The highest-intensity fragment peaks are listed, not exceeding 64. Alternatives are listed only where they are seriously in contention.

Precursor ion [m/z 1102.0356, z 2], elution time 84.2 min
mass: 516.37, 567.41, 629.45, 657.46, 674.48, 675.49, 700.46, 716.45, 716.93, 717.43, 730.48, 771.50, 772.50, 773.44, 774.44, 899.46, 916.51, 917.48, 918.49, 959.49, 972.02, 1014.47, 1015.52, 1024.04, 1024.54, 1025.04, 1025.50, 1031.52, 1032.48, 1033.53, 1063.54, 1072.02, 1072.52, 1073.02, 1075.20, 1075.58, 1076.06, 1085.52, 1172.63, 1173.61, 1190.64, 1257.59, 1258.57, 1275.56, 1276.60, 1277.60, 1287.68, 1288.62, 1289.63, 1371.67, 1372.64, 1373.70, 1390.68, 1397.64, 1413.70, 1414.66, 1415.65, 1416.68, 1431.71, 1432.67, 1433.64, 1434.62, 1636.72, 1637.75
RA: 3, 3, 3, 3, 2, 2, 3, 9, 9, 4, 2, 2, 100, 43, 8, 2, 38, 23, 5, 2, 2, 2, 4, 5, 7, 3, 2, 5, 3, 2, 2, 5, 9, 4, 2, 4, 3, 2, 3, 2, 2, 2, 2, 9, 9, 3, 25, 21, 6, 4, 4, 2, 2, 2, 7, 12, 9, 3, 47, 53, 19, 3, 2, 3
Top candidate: (+229.16)-GPSWDPFRDWYPAHSR (90%)
Modified residues: a TMT 6/10/11-plex tag on the N-terminus | Formula: C100[13C]4H140N27[15N]O26 | Monoisotopic mass: 2202.0598 Da | Precursor mass error: -1.4 ppm | Protein: Heat shock protein beta-1 (HSPB1, Q3T149) | Location: 13-28 | Observed mass: 2202.057 Da
Labelled peaks: y5 at 567.41, y6 at 730.48, y7 at 916.51, y8 at 1031.52, y8^2 at 516.37, y11 at 1431.71, y11^2 at 716.45, b4 at 657.46, b5 at 772.50, b8 at 1172.63, b9 at 1287.68, b11 at 1636.72, y7-17 at 899.46, y8-17 at 1014.47, y11-18 at 1413.70, y11-17 at 1414.66, a4 at 629.45, b5 iso1 at 773.44, y7 iso1 at 917.48, y8 iso1 at 1032.48, b8 iso1 at 1173.61, b9 iso1 at 1288.62, y11-17 iso1 at 1415.65

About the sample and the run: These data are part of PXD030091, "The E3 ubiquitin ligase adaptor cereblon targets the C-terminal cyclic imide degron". Species listed for the study: Homo sapiens and Bos taurus. Sample conditions: material: eye lens; extract: tryptic peptides, high-pH reversed-phase fraction; fraction: 4. Proteolysis: trypsin. How were the spectra acquired? On Orbitrap Fusion Lumos, using CID. Low-resolution MS/MS; allow 0.5 m/z on fragment masses.